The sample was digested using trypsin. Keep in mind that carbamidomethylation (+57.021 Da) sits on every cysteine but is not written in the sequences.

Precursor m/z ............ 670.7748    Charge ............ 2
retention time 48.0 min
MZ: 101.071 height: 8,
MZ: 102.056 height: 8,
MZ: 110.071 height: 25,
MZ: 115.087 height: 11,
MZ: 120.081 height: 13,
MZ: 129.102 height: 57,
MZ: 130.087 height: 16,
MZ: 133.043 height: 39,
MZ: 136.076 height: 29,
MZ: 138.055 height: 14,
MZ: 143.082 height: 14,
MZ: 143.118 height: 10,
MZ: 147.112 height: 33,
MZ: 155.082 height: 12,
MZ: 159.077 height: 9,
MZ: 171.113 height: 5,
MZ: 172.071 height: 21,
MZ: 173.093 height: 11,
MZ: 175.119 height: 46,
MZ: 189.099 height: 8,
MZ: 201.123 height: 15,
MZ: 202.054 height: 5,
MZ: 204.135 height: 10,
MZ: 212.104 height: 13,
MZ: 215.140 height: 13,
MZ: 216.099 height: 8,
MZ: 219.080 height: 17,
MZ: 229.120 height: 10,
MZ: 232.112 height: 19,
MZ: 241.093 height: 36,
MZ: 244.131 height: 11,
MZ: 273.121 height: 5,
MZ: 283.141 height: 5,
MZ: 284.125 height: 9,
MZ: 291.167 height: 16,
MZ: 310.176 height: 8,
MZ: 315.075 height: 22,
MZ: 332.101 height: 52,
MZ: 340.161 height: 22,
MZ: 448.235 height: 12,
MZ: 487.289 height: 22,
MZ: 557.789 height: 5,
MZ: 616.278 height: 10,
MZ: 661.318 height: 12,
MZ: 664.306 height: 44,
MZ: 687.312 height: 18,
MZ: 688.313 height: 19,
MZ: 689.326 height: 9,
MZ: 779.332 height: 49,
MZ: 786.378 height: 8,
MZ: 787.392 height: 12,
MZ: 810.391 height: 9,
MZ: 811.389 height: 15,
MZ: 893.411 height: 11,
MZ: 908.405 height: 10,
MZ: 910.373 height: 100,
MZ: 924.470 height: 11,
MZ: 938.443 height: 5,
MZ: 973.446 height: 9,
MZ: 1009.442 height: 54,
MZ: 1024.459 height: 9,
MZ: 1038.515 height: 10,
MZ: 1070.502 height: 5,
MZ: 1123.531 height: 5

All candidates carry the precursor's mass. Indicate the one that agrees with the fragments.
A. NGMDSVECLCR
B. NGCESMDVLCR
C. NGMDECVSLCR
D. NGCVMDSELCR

The answer is D, NGCVMDSELCR. b and y ions matched: 3 for A, 5 for B, 3 for C and 8 for D.

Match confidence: high
What each peak is:
910.373 → y7
1009.442 → y8
332.101 → b3
779.332 → y6
175.119 → y1
664.306 → y5
133.043 → immonium C(cam)
315.075 → b3-NH3
172.071 → b2
448.235 → y3
102.056 → immonium E